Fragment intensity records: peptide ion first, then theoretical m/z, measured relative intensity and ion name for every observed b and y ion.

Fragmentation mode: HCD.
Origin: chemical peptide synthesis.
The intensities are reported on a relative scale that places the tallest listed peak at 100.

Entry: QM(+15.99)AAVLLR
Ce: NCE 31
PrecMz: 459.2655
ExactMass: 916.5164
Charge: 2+
          mass/charge    Relative intensity                   Ion
             175.1190                    39                   y1+
             250.6814                     1                  y4++
             276.1013                     9                   b2+
             288.2030                    15                   y2+
             321.7185                     1                  y6++
             347.1384                     1                   b3+
             401.2871                    45                   y3+
             418.1755                     1                   b4+
             500.3555                    44                   y4+
             517.2439                     1                   b5+
             571.3926                    34                   y5+
             630.3279                     1                   b6+
             642.4297                   100                   y6+
             743.4120                     1                   b7+
             789.4651                     5                   y7+
END

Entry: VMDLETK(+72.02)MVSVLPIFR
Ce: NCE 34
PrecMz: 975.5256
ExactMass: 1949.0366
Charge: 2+
          mass/charge    Relative intensity                   Ion
             175.1190                    30                   y1+
             231.1162                    13                   b2+
             346.1431                    44                   b3+
             532.3242                    70                   y4+
             645.4083                    41                   y5+
             831.5087                    89                   y7+
             930.5771                    60                   y8+
            1061.6176                   100                   y9+
            1119.5425                    14                   b9+
            1261.7336                    40                  y10+
            1362.7814                    73                  y11+
            1491.8240                    35                  y12+
END

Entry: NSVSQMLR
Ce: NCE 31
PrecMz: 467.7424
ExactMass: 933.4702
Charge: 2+
          mass/charge    Relative intensity                   Ion
             175.1190                    25                   y1+
             202.0822                    34                   b2+
             288.2030                     6                   y2+
             301.1506                    12                   b3+
             317.6707                     3                  y5++
             388.1827                     1                   b4+
             419.2435                    14                   y3+
             547.3021                    12                   y4+
             634.3341                   100                   y5+
             647.2817                     1                   b6+
             733.4025                    42                   y6+
             820.4346                    11                   y7+
END

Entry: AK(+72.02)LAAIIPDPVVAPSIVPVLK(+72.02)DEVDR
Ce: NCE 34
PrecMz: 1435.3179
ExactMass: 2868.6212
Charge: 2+
          mass/charge    Relative intensity                   Ion
             175.1190                    20                   y1+
             272.1605                    52                   b2+
             385.2445                    64                   b3+
             456.2816                    50                   b4+
             518.2569                    30                   y4+
             527.3188                   100                   b5+
             633.2839                    12                   y5+
             640.4028                    59                   b6+
             753.4869                     8                   b7+
             833.4000                     8                   y6+
            1142.6052                    41                   y9+
            1538.8424                    61                  y13+
            1609.8795                    27                  y14+
            1708.9480                    14                  y15+
            1905.0692                    54                  y17+
END

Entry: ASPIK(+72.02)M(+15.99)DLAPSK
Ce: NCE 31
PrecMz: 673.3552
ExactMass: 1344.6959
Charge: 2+
          mass/charge    Relative intensity                   Ion
             147.1128                    27                   y1+
             159.0764                    16                   b2+
             234.1448                    13                   y2+
             256.1292                     6                   b3+
             331.1976                    60                   y3+
             369.2133                     3                   b4+
             402.2347                    21                   y4+
             416.1995                     1                  b7++
             489.2522                     6                  y8++
             508.2601                     2                  b9++
             515.3188                    16                   y5+
             545.7943                     4                  y9++
             569.3293                     4                   b5+
             594.3207                   100                 y10++
             637.8367                     4                 y11++
             716.3647                     3                   b6+
             777.3811                    19                   y7+
             831.3917                     1                   b7+
             944.4758                     4                   b8+
             977.4972                    22                   y8+
            1015.5129                     1                   b9+
            1090.5813                     7                   y9+
            1187.6340                     6                  y10+
            1199.5977                     1                  b11+
END